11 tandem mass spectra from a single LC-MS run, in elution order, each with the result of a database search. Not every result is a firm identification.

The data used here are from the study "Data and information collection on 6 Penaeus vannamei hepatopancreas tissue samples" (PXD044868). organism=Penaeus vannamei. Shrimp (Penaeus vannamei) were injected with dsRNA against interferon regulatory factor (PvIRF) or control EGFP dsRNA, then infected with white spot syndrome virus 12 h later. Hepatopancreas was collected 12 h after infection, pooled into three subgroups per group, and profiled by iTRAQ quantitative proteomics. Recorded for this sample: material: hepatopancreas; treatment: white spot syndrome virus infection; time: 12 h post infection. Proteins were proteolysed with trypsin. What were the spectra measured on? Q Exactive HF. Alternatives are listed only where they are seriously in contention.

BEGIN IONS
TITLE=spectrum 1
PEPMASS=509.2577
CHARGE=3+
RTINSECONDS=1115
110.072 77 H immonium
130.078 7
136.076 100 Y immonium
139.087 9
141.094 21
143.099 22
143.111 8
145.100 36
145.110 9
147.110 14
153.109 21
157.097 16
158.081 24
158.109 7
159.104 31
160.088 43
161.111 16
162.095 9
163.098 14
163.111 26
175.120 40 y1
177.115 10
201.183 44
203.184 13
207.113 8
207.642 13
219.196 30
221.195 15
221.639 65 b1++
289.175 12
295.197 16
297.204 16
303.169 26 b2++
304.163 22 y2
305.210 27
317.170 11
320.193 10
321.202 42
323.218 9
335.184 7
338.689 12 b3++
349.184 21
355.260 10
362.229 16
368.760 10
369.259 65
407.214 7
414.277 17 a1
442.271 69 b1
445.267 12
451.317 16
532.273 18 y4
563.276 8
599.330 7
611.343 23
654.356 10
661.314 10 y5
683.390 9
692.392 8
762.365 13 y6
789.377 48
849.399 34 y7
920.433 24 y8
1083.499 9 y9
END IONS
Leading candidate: [iTRAQ8plex]-HYASTEVEER at M+1
ID confidence: confident

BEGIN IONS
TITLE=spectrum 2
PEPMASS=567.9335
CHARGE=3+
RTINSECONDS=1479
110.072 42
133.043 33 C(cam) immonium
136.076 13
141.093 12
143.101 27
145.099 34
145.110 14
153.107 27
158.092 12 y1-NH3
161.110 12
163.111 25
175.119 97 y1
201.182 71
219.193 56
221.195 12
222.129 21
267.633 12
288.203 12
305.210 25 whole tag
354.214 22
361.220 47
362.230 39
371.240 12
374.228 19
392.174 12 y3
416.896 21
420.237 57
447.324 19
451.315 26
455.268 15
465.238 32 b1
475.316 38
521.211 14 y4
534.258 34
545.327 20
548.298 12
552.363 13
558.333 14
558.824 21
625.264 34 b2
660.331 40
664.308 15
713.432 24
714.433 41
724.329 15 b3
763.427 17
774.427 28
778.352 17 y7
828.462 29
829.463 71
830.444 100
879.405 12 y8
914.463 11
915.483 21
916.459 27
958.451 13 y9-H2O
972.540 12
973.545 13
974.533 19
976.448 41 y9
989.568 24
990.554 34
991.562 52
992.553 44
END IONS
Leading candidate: [iTRAQ8plex]-C[Carbamidomethyl]C[Carbamidomethyl]VPTGTVEC[Carbamidomethyl]GR at M+2
ID confidence: confident

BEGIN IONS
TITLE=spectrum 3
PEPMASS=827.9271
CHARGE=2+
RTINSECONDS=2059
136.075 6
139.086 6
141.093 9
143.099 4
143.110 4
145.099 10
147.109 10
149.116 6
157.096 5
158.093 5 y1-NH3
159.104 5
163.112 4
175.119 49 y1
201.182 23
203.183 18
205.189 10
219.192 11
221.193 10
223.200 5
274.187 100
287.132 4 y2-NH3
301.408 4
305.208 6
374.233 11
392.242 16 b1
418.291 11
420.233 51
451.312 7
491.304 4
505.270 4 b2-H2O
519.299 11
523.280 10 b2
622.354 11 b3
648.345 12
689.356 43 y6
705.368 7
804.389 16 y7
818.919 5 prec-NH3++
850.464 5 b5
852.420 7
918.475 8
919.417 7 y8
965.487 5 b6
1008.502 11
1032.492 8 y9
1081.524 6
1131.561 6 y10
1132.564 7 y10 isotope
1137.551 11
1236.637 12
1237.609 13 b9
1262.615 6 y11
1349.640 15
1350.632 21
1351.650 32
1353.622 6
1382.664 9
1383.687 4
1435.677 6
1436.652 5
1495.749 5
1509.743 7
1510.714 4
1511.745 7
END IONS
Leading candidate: [iTRAQ8plex]-SMVLDDGNTIER at M+1
ID confidence: confident

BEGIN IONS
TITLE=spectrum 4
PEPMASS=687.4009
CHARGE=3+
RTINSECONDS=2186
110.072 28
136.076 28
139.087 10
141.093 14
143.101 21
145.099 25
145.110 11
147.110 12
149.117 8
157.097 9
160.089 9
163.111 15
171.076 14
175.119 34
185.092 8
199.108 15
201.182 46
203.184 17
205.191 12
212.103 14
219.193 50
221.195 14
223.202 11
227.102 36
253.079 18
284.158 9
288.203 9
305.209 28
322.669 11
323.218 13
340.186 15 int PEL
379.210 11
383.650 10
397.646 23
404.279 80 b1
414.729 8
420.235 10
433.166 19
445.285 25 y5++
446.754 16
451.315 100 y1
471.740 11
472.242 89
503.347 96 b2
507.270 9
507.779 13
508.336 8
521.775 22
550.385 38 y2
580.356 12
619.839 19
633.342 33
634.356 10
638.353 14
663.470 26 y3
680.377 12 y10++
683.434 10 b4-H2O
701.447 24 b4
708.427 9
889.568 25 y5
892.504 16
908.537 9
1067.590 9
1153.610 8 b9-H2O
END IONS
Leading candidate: [iTRAQ8plex]-VVPTPNN[Deamidated]GSPELVK[iTRAQ8plex]
ID confidence: leaning
Could also be: [iTRAQ8plex]-VVPTPN[Deamidated]NGSPELVK[iTRAQ8plex], doubtful
Same sequence; the site is what is uncertain.

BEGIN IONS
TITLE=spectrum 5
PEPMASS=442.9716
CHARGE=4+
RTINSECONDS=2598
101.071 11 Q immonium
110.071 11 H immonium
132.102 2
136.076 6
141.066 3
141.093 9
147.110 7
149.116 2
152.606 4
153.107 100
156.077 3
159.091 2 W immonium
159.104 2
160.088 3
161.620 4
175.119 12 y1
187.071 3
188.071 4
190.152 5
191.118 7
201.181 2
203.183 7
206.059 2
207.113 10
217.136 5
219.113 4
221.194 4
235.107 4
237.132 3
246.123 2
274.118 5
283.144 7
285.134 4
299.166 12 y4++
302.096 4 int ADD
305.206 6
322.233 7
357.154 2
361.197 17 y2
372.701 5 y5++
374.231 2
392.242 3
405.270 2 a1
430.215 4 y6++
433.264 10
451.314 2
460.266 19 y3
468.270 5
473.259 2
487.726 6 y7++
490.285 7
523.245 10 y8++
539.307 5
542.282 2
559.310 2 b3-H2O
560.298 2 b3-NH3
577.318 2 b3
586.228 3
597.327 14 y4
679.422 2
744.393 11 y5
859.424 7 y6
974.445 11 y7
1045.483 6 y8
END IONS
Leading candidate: [iTRAQ8plex]-QGSFADDFHVWR
ID confidence: confident

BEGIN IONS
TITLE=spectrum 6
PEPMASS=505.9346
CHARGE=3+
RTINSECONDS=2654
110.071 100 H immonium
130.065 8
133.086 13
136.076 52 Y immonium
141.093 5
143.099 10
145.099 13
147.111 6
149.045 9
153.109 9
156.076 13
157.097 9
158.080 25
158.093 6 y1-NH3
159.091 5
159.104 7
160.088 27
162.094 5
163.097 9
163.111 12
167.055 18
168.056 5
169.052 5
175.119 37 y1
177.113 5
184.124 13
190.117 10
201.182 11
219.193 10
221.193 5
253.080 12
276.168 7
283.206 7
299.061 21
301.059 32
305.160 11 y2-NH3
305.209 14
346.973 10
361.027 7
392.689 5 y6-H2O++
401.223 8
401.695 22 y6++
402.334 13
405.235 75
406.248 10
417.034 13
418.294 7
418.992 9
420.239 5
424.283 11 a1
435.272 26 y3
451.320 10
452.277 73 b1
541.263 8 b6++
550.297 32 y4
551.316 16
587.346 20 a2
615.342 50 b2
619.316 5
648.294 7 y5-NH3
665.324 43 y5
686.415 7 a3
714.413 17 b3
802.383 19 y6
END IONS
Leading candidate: [iTRAQ8plex]-FYVHN[Deamidated]DIFR
ID confidence: confident

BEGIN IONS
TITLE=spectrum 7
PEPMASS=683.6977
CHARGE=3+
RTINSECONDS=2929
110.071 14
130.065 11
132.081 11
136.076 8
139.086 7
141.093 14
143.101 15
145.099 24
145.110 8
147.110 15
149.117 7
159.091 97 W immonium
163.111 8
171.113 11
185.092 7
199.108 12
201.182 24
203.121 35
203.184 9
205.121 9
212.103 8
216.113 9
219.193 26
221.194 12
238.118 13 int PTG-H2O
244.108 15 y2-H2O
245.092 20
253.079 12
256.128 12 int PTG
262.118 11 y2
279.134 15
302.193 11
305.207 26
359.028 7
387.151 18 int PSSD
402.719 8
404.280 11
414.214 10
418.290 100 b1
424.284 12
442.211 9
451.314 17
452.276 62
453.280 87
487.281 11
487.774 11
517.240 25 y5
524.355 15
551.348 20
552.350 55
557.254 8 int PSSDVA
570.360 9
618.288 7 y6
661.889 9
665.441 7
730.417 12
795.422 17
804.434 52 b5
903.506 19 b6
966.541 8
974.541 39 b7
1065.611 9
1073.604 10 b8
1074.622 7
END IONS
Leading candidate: [iTRAQ8plex]-LPSSDVAVGTTVTPTGWG
ID confidence: fairly confident

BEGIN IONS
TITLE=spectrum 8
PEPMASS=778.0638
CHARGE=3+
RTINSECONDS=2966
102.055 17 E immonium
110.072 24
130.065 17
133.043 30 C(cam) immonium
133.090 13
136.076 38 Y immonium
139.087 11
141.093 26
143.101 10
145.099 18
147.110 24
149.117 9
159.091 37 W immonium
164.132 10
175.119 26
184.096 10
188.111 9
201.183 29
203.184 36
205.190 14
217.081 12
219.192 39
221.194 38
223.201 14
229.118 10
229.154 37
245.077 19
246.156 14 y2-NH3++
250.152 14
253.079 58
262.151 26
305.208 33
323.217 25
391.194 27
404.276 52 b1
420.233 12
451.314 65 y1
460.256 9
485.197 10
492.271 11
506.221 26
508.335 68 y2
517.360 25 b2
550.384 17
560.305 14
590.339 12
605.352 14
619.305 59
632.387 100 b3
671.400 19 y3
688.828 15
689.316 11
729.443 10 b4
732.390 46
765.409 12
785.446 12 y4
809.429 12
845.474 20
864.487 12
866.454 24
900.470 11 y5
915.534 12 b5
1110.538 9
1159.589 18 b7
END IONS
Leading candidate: [iTRAQ8plex]-VLDPWN[Deamidated]ELC[Carbamidomethyl]DNYGK[iTRAQ8plex]
ID confidence: fairly confident

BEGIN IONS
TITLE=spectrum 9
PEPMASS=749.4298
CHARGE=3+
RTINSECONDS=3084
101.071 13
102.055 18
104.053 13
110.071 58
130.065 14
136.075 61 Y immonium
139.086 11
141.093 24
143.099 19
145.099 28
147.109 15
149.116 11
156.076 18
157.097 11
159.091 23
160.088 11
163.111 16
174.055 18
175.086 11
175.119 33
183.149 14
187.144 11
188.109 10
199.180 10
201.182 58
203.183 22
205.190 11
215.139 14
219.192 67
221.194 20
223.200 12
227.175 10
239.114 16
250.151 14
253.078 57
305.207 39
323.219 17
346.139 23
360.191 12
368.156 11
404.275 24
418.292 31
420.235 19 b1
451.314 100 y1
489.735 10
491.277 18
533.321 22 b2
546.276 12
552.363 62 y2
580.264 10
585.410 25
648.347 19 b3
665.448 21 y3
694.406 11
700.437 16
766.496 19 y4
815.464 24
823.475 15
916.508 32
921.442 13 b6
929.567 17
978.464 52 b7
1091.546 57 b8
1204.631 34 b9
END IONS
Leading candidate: [iTRAQ8plex]-DIN[Deamidated]TGDGIIIYTITK[iTRAQ8plex]
ID confidence: confident

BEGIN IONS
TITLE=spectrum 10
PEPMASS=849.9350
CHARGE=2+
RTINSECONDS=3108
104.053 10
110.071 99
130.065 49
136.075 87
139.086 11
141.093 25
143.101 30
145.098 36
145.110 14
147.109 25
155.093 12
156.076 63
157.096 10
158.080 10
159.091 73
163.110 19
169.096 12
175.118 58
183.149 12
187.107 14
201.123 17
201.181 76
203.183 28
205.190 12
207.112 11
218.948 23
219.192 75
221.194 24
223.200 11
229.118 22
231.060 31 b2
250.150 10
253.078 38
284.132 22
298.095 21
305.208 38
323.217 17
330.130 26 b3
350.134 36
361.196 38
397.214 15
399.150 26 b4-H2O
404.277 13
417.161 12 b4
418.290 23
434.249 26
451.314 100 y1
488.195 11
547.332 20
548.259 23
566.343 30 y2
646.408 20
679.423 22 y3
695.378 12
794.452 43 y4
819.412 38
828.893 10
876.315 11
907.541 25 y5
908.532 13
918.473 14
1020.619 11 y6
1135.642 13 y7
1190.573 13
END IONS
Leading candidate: DDVSFDLIDIDK[iTRAQ8plex]
ID confidence: confident

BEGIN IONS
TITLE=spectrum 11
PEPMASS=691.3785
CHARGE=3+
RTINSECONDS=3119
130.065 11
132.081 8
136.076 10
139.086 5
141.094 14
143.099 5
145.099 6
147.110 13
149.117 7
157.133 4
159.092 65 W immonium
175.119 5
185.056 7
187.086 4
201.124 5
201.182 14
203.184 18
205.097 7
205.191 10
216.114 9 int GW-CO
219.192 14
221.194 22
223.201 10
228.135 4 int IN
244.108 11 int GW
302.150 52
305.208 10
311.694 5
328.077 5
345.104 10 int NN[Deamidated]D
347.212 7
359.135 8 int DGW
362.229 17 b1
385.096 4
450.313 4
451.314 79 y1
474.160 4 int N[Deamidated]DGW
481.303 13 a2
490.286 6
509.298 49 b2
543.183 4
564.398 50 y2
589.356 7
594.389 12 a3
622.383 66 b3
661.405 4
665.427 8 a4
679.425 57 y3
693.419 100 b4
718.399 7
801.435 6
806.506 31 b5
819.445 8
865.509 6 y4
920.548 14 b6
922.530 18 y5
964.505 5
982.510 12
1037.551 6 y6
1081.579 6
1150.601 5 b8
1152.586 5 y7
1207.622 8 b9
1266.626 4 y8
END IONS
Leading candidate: [iTRAQ8plex]-GFLAINN[Deamidated]DGWDLK[iTRAQ8plex]
ID confidence: confident